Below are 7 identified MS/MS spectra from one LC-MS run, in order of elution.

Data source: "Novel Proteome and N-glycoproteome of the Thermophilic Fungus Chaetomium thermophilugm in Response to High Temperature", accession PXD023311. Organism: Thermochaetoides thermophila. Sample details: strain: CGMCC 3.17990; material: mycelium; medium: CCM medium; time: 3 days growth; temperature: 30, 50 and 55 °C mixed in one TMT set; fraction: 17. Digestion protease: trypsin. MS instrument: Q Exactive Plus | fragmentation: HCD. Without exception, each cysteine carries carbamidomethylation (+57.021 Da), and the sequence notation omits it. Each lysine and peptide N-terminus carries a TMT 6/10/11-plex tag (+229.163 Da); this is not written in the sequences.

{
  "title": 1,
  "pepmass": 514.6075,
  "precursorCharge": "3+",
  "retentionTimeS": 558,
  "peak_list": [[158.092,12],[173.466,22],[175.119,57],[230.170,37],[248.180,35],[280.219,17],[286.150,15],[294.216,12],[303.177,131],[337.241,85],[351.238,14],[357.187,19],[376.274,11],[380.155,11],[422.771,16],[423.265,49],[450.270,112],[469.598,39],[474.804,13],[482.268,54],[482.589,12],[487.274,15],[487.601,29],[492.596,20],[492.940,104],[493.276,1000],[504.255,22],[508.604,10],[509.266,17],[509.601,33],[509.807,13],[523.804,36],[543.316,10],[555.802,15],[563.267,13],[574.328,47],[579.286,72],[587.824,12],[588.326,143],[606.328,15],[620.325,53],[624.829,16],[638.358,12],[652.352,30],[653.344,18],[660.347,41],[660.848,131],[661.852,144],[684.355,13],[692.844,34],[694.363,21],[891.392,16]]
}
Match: KNM[Oxidation]DFEQR (0.99)
Annotated peaks:
| m/z | ion |
|---|---|
| 493.276 | precursor-CH4SO+++ |
| 303.177 | y2 |
| 579.286 | y4 |
| 175.119 | y1 |
| 482.268 | b4++ |
| 620.325 | b6++ |
| 230.170 | intact tag |
| 891.392 | y7-CH4SO |
| 555.802 | b5++ |
| 286.150 | y2-NH3 |
| 351.238 | b2++ |
| 684.355 | b7++ |
| 158.092 | y1-NH3 |
| 294.216 | b1++ |
| 508.604 | precursor-H2O+++ |

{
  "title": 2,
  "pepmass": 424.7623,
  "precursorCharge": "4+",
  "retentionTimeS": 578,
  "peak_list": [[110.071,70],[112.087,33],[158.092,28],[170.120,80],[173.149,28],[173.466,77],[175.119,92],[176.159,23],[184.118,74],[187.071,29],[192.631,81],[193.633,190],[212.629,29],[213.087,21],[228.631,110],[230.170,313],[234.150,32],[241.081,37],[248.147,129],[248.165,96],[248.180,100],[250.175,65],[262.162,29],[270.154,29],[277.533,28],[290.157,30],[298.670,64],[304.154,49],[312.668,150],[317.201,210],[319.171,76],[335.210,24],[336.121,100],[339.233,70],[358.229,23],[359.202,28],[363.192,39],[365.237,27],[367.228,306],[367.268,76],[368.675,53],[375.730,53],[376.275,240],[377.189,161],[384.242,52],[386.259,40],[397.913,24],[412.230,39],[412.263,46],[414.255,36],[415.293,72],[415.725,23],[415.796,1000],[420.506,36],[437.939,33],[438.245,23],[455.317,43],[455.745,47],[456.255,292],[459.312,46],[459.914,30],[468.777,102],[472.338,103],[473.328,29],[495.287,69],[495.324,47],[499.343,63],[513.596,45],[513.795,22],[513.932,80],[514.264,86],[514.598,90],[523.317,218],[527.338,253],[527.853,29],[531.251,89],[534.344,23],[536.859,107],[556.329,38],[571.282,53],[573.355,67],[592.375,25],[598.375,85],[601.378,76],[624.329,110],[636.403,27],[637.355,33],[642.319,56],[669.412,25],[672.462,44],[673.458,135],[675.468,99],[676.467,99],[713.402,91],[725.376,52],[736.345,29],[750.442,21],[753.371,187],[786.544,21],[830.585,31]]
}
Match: HQEEIPKK (0.99)
Annotated peaks:
| m/z | ion |
|---|---|
| 415.796 | y3++ |
| 230.170 | intact tag |
| 367.228 | b1 |
| 376.275 | y1 |
| 753.371 | b4 |
| 377.189 | b4++ |
| 312.668 | b3++ |
| 248.147 | b2++ |
| 624.329 | b3 |
| 536.859 | y5++ |
| 472.338 | y4++ |
| 601.378 | y6++ |
| 367.268 | y2++ |
| 184.118 | b1++ |
| 339.233 | a1 |
| 110.071 | imm H |
| 495.287 | b2 |
| 368.675 | b4-NH3++ |
| 725.376 | a4 |
| 304.154 | b3-NH3++ |
| 420.506 | precursor-NH3++++ |
| 830.585 | y3 |
| 527.853 | y5-H2O++ |
| 736.345 | b4-NH3 |
| 277.533 | y3+++ |
| 592.375 | y6-H2O++ |

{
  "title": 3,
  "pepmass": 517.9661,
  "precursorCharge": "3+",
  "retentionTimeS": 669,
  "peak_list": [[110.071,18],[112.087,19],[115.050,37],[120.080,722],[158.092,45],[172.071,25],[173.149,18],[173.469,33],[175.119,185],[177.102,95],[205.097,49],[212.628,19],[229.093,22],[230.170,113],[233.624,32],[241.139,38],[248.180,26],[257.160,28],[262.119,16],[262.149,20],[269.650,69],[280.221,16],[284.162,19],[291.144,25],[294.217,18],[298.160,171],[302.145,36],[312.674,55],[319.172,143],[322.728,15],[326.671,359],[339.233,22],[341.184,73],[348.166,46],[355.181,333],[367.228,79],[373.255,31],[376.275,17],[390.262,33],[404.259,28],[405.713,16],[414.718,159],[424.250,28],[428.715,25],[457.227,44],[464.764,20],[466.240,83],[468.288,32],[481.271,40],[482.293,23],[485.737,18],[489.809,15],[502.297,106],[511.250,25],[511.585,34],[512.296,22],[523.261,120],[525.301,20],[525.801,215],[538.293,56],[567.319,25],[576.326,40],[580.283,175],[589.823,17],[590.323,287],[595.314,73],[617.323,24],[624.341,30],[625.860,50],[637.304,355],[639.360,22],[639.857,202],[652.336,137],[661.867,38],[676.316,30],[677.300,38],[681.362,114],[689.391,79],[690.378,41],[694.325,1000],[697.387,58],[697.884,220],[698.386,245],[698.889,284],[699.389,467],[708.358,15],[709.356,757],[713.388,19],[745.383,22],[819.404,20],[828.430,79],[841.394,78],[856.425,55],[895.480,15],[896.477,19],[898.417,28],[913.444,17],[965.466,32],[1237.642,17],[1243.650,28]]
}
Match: KGYQDEVVR (0.90)
Annotated peaks:
| m/z | ion |
|---|---|
| 590.323 | b6++ |
| 525.801 | b5++ |
| 639.857 | b7++ |
| 175.119 | y1 |
| 230.170 | intact tag |
| 502.297 | y4 |
| 689.391 | b8++ |
| 158.092 | y1-NH3 |
| 965.466 | y8 |
| 468.288 | b4++ |
| 373.255 | y3 |
| 257.160 | y2-NH3 |
| 404.259 | b3++ |
| 617.323 | y5 |
| 512.296 | precursor-NH3+++ |
| 745.383 | y6 |
| 112.087 | imm R-NH3 |
| 294.217 | b1++ |
| 322.728 | b2++ |
Likely interfering peptide: HGGGGGGFGGGGFGSR, 3+, precursor 517.25. Ions: y2 262.149, y3 319.172, b2 424.250, y4 466.240, b3 481.271, y5 523.261, b4 538.293, y6 580.283, b5 595.314, y7 637.304, b6 652.336, y8 694.325, b7 709.356, y9 841.394, b8 856.425, y10 898.417, b9 913.444

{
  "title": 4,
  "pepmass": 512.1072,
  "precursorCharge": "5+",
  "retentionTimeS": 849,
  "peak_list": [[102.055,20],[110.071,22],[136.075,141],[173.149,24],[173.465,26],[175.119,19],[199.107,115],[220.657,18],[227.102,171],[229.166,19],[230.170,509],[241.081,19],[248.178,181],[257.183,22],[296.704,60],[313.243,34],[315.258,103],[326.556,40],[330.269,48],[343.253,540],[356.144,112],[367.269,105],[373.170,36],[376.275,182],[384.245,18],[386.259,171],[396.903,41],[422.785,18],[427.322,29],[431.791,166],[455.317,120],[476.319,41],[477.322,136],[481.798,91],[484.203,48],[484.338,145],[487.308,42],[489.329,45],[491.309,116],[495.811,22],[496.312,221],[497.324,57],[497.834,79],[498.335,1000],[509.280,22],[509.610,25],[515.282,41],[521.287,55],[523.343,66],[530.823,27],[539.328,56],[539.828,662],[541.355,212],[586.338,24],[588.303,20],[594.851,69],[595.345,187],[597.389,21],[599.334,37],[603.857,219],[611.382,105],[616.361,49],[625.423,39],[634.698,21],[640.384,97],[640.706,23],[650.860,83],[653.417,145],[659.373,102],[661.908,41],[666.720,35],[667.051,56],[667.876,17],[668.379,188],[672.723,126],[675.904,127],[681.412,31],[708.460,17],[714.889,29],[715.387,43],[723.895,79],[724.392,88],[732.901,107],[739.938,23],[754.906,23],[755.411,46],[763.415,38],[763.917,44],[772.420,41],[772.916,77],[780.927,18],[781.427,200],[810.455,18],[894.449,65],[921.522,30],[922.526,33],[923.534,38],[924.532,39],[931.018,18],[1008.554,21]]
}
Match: LPTPKPEEQSEEKK (0.99)
Annotated peaks:
| m/z | ion |
|---|---|
| 498.335 | b5++ |
| 539.828 | y5++ |
| 343.253 | b1 |
| 230.170 | intact tag |
| 496.312 | y4++ |
| 603.857 | y6++ |
| 541.355 | b3 |
| 781.427 | y9++ |
| 668.379 | y7++ |
| 595.345 | y6-NH3++ |
| 376.275 | y1 |
| 227.102 | internal-PE |
| 431.791 | y3++ |
| 653.417 | internal-PTPK |
| 675.904 | b8++ |
| 672.723 | y11+++ |
| 455.317 | internal-PK |
| 199.107 | internal-PT |
| 356.144 | internal-PEE |
| 732.901 | y8++ |
| 611.382 | b7++ |
| 367.269 | y2++ |
| 315.258 | a1 |
| 659.373 | y7-H2O++ |
| 724.392 | y8-NH3++ |
| 723.895 | y8-H2O++ |
| 772.916 | y9-NH3++ |
| 594.851 | y6-H2O++ |
| 523.343 | b3-H2O |
| 521.287 | y9+++ |
| 484.203 | internal-PEEQ |
| 489.329 | b5-H2O++ |
| 487.308 | y4-H2O++ |
| 772.420 | y9-H2O++ |
| 681.412 | internal-PKPE |
| 427.322 | internal-PK-CO |
| 530.823 | y5-H2O++ |
| 739.938 | b9++ |
| 102.055 | imm E |
| 810.455 | internal-PKPEE |
| 422.785 | y3-H2O++ |

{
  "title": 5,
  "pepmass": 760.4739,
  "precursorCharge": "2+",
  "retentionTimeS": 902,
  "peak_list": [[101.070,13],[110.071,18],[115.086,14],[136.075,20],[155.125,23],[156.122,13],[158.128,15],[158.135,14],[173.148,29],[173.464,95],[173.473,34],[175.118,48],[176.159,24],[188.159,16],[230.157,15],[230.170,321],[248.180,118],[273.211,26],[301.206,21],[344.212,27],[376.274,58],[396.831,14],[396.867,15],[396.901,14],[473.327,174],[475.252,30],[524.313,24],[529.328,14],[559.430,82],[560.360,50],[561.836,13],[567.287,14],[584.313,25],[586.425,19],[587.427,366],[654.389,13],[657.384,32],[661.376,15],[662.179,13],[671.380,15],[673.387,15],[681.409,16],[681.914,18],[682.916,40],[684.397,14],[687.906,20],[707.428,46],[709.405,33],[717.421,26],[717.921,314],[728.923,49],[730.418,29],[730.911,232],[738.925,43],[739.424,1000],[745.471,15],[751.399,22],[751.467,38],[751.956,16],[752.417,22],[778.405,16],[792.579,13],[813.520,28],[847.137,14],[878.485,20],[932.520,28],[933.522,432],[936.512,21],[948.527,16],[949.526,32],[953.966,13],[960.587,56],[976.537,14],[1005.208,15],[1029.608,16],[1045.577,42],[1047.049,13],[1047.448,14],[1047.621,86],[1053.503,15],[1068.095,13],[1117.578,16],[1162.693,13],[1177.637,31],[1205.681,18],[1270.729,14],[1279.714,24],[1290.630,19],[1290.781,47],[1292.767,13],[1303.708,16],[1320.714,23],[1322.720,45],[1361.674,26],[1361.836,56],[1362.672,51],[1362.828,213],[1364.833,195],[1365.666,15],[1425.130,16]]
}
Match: KPEFSPK (0.95)
Annotated peaks:
| m/z | ion |
|---|---|
| 933.522 | y6 |
| 587.427 | b1 |
| 230.170 | intact tag |
| 473.327 | y2 |
| 1047.621 | b5 |
| 559.430 | a1 |
| 376.274 | y1 |
| 960.587 | b4 |
| 560.360 | y3 |
| 707.428 | y4 |
| 751.467 | precursor-H2O++ |
| 813.520 | b3 |
| 524.313 | b5++ |
| 751.956 | precursor-NH3++ |
| 1029.608 | b5-H2O |

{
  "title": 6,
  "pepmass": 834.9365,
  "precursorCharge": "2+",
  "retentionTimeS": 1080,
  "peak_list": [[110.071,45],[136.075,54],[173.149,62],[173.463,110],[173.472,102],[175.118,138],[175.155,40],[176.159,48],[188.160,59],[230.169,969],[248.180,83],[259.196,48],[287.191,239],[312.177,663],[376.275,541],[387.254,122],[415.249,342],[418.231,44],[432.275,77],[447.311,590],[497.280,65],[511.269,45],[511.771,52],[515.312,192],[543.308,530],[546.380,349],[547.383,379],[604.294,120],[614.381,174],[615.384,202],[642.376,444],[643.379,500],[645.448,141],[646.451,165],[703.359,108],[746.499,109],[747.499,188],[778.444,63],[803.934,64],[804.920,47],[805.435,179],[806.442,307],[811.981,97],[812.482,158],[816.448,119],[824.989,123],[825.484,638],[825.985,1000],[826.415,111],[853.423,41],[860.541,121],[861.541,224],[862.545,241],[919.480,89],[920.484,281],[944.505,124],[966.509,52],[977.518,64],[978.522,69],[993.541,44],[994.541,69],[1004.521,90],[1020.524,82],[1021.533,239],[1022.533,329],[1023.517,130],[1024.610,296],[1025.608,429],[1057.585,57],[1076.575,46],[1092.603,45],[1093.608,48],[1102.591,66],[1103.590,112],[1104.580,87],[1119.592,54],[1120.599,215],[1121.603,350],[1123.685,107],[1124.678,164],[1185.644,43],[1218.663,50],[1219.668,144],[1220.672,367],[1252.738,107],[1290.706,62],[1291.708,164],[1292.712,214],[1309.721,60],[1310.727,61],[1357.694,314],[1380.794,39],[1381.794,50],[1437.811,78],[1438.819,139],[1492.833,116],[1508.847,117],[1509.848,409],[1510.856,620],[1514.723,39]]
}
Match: GMGEVIQLQGDHR (0.90)
Annotated peaks:
| m/z | ion |
|---|---|
| 230.169 | intact tag |
| 312.177 | y2 |
| 1357.694 | b11 |
| 287.191 | b1 |
| 175.118 | y1 |
| 944.505 | b7 |
| 604.294 | b4 |
| 816.448 | b6 |
| 826.415 | precursor-NH3++ |
| 703.359 | b5 |
| 1057.585 | b8 |
| 966.509 | y8 |
| 259.196 | a1 |
| 110.071 | imm H |
| 418.231 | b2 |
| 1185.644 | b9 |
| 853.423 | y7 |

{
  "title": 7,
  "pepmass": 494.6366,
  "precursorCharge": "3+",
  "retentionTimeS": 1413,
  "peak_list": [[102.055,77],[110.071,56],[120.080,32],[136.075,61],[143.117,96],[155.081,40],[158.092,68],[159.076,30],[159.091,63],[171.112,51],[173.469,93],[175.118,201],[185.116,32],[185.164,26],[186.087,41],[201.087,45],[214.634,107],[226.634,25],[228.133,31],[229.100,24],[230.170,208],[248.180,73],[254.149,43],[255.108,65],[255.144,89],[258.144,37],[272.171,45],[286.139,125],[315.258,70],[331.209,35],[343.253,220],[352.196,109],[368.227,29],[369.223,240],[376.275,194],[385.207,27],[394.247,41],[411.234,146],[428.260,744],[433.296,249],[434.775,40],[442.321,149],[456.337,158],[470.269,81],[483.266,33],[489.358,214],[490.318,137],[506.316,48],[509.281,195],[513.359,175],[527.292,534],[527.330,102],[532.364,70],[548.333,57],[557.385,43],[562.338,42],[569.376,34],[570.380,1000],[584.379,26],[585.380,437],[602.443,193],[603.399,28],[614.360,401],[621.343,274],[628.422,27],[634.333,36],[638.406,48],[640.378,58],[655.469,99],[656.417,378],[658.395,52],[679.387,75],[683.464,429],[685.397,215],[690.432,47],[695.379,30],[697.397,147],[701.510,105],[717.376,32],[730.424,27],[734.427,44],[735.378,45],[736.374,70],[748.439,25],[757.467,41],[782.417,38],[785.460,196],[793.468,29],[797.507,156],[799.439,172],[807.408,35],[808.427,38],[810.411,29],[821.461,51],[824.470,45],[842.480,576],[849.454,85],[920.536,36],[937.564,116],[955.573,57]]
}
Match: LVAGINASVPGVR (0.99)
Annotated peaks:
| m/z | ion |
|---|---|
| 570.380 | b4 |
| 428.260 | y4 |
| 683.464 | b5 |
| 614.360 | y6 |
| 343.253 | b1 |
| 685.397 | y7 |
| 230.170 | intact tag |
| 175.118 | y1 |
| 513.359 | b3 |
| 799.439 | y8 |
| 797.507 | b6 |
| 442.321 | b2 |
| 411.234 | y4-NH3 |
| 937.564 | b8-H2O |
| 214.634 | y4++ |
| 527.330 | y5 |
| 655.469 | a5 |
| 315.258 | a1 |
| 158.092 | y1-NH3 |
| 955.573 | b8 |
| 254.149 | internal-VPG |
| 782.417 | y8-NH3 |
| 258.144 | internal-ASV |
| 331.209 | y3 |
| 228.133 | internal-VAG |